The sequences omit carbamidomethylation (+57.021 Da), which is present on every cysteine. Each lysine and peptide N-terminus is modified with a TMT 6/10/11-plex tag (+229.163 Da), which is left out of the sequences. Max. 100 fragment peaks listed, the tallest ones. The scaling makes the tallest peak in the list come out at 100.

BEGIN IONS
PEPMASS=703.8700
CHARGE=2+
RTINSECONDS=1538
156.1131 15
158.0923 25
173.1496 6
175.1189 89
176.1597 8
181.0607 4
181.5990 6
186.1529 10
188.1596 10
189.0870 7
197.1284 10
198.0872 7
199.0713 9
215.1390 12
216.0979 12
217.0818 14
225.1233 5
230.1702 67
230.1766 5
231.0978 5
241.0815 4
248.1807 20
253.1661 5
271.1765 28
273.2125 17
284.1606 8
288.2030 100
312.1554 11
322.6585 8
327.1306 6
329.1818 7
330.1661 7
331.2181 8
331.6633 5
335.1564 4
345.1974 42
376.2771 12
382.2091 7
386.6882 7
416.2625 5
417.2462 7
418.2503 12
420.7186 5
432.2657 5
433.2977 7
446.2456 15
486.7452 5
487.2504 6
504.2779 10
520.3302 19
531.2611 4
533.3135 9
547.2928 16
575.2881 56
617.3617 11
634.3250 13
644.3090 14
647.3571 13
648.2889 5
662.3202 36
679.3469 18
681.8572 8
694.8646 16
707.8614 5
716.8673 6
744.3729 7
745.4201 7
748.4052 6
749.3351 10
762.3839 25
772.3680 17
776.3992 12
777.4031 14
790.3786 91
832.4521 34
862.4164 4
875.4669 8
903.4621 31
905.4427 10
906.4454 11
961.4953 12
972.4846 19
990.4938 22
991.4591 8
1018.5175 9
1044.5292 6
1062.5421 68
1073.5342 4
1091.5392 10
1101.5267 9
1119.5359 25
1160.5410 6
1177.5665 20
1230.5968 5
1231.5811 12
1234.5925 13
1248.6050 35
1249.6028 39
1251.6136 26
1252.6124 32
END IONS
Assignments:
175.1189	y1 +R
288.2030	y2 +L
417.2462	y3 +E
504.2779	y4 +S
617.3617	y5 +L
745.4201	y6 +Q
832.4521	y7 +S
961.4953	y8 +E
1062.5421	y9 +T
345.1974	b1 +D
446.2456	b2 +T
575.2881	b3 +E
662.3202	b4 +S
790.3786	b5 +Q
903.4621	b6 +L
990.4938	b7 +S
1119.5359	b8 +E
158.0923	y1-NH3
271.1765	y2-NH3
487.2504	y4-NH3
1044.5292	y9-H2O
644.3090	b4-H2O
772.3680	b5-H2O
972.4846	b7-H2O
1101.5267	b8-H2O
418.2503	a2
547.2928	a3
634.3250	a4
762.3839	a5
875.4669	a6
1091.5392	a8
694.8646	precursor-H2O++
189.0870	int. ES-CO
198.0872	int. SQ-H2O
199.0713	int. ES-H2O
216.0979	int. SQ
217.0818	int. ES
231.0978	int. TE
312.1554	int. LSE-H2O
329.1818	int. SQL
330.1661	int. LSE
230.1702	cleaved tag
Proposed peptide: DTESQLSELR
Posterior probability: 0.99
Runners-up: none
PTMs: only the fixed ones | Elemental formula: C55[13C]4H100N15[15N]O23 | Theoretical neutral mass: 1405.7252 Da | Precursor error: +0.2 ppm | Explained intensity: 63% | Backbone bonds with an ion: 9 of 9 | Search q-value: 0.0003 | Species: Rattus norvegicus | Observed mass: 1405.725 Da | Residues whose order the peaks leave open: none

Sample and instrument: The biological material was derived from Rattus norvegicus. Experimental condition: material: whole brain. Cleaved with trypsin. Tandem mass spectra were obtained on Orbitrap Fusion by means of HCD fragmentation.